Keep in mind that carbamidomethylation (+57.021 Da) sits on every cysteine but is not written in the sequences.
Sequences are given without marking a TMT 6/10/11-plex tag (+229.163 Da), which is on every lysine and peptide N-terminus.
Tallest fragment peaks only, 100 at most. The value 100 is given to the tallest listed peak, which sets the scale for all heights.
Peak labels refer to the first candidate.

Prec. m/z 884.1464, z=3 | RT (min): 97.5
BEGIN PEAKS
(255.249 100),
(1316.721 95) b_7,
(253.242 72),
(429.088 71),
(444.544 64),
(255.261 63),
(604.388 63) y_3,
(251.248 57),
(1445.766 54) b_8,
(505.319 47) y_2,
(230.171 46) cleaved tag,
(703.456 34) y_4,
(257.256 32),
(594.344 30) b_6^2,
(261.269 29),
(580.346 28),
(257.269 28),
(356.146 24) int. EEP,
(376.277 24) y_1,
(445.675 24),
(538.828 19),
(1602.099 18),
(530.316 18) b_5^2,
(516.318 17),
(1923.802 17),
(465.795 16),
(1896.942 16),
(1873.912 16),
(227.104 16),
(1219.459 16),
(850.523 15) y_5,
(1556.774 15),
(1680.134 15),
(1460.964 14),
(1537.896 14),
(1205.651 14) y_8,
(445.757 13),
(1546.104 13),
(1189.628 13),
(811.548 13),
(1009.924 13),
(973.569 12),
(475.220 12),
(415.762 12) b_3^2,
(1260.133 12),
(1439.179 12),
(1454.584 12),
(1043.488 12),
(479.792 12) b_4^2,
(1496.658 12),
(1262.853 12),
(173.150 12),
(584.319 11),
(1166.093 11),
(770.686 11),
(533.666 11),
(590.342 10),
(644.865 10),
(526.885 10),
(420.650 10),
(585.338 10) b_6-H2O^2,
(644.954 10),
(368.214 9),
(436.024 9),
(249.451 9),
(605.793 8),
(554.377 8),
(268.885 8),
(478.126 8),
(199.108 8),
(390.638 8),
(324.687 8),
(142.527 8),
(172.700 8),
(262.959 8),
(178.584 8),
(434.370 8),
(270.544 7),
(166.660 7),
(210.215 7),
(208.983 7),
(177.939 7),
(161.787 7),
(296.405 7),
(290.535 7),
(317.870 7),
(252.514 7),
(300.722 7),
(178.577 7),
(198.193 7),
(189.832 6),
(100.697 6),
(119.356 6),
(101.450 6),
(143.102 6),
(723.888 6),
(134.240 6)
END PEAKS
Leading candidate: KENQTQEEPEEFVVEK (confidence 99%)
Modifications: only the fixed ones | Elemental formula: C108[13C]12H191N24[15N]3O39 | Monoisotopic mass: 2649.4106 Da | Precursor mass error: +2.5 ppm | Explained intensity: 28% | Backbone bonds with an ion: 11 of 15 | Observed mass: 2649.417 Da | Residues the ladder does not order: K1-N3, P9-E11

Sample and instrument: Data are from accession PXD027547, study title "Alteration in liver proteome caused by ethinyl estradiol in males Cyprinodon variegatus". Source species: Cyprinodon variegatus. Sample details: run type: fraction series; material: liver; sex: male; TMT mix: 5 ethinyl estradiol 100 ng/L pools and 5 solvent control (DMSO) pools; time: 7 days exposure. Proteins were cut into peptides with trypsin. Instrument for these spectra: LTQ Orbitrap Elite.